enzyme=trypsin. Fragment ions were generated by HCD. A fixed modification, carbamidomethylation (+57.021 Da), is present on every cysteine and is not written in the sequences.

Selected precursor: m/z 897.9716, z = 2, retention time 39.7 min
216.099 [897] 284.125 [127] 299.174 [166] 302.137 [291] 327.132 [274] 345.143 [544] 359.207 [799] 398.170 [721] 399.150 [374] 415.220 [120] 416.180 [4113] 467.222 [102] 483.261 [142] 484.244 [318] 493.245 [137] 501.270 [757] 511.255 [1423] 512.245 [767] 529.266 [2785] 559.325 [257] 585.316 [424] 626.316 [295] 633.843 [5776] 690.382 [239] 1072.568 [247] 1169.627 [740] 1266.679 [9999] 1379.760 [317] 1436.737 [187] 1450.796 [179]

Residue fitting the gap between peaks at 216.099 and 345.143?
The gap comes to 129.044. The residue that fits is glutamate (E), residue mass 129.043.

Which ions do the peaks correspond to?
359.21 is y3 +PSR, 559.33 is y5 +TV, 1072.57 is y10, 1169.63 is y11 +P, 585.32 is y11²⁺, 1266.68 is y12 +P, 633.84 is y12²⁺, 1379.76 is y13 +L, 690.38 is y13²⁺, 1450.80 is y14 +A, 216.10 is b2 +NT, 345.14 is b3 +E, 416.18 is b4 +A, 529.27 is b5 +L, 626.32 is b6 +P, 1436.74 is b14, 327.13 is b3-H2O, 398.17 is b4-H2O, 399.15 is b4-NH3, 511.26 is b5-H2O, 501.27 is a5, 284.13 is int TEA-H2O, 302.14 is int TEA, 415.22 is int TEAL

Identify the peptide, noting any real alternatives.
  NTEALPPPTSLDTVPSR (confident, 99%)

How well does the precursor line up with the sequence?
Since the calculated m/z is 897.9652, the error works out to +7.1 ppm.

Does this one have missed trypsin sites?
None.

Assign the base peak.
The identity of the m/z 1266.679 peak is y12: the last 12 residues (PPPTSLDTVPSR), charge 1+.